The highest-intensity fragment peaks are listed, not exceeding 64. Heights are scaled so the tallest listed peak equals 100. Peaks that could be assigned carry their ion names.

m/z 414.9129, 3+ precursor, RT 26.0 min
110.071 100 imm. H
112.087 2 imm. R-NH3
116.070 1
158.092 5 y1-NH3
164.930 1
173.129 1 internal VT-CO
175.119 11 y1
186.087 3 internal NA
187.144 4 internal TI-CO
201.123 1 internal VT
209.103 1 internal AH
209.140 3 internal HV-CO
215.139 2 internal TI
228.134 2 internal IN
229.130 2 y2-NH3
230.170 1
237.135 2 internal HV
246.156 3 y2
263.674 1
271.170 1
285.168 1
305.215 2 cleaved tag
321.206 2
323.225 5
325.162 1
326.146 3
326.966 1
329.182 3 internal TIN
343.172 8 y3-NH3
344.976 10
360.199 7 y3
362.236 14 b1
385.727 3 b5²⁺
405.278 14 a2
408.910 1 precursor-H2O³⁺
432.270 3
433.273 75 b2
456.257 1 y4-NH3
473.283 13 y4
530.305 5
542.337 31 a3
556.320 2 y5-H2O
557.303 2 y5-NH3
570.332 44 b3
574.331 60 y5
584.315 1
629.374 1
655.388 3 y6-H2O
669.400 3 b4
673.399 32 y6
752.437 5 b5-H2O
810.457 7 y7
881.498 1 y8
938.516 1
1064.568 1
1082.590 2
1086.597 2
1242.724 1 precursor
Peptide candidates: {"(tmtpro)-GAHVTINAR": "99%"}
Molecular formula: C47[13C]7H92N16[15N]2O15 | Calculated mass: 1241.7165 Da | Precursor error: +0.3 ppm | Bond coverage: 8 of 8 | Protein: Drebrin-like protein (Dbnl, Q9JHL4) | Observed mass: 1241.717 Da | Order not fixed by the main ion series: none

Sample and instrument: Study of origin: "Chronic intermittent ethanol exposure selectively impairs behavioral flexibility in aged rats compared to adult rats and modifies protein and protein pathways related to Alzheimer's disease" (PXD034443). The sample was sourced from Rattus norvegicus. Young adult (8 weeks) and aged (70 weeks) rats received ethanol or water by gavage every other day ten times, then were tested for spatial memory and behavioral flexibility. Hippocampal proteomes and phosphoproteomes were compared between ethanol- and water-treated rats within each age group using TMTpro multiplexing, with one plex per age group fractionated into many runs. Digestion enzyme: trypsin. The experiment used Q Exactive HF as its mass spectrometer.